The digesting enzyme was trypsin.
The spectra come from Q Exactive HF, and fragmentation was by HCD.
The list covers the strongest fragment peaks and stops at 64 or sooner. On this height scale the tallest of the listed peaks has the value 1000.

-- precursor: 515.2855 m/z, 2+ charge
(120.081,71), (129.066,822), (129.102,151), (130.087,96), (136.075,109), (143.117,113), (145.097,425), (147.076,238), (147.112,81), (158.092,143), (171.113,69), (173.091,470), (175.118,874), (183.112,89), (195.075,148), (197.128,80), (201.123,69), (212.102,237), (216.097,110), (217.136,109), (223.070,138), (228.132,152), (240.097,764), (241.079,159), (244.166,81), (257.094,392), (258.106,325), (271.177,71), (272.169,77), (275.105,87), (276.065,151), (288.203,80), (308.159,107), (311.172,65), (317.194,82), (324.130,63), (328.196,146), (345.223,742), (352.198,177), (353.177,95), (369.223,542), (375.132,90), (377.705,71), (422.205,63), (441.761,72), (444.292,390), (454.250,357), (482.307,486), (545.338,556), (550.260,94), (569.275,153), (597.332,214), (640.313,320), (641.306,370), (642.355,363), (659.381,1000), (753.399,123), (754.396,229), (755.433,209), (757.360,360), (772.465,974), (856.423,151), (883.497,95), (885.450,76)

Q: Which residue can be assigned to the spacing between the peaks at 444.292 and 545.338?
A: A gap of 101.046 fits threonine (T), residue mass 101.048.

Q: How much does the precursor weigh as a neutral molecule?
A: The neutral mass is 1028.556 Da, from (m/z − 1.00728) × 2.

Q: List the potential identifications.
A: EQLNTVGLR (very strong)

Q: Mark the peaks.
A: 143.117 is internal-GL-CO | 158.092 is y1-NH3 | 171.113 is internal-GL | 175.118 is y1 | 183.112 is internal-TV-H2O | 201.123 is internal-TV | 216.097 is internal-NT | 228.132 is internal-LN | 240.097 is b2-H2O | 241.079 is b2-NH3 | 258.106 is b2 | 271.177 is y2-NH3 | 288.203 is y2 | 328.196 is y3-NH3 | 345.223 is y3 | 353.177 is b3-H2O | 441.761 is y8-H2O²⁺ | 444.292 is y4 | 545.338 is y5 | 642.355 is y6-NH3 | 659.381 is y6 | 755.433 is y7-NH3 | 772.465 is y7 | 883.497 is y8-NH3

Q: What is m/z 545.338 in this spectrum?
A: It is y5 at m/z 545.338: the last 5 residues (TVGLR), charge 1+.

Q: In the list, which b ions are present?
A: b2.

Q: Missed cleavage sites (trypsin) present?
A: It has none.

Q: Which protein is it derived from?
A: Serine/threonine-protein kinase TBK1 (Tbk1, Q9WUN2), residues 385 to 393.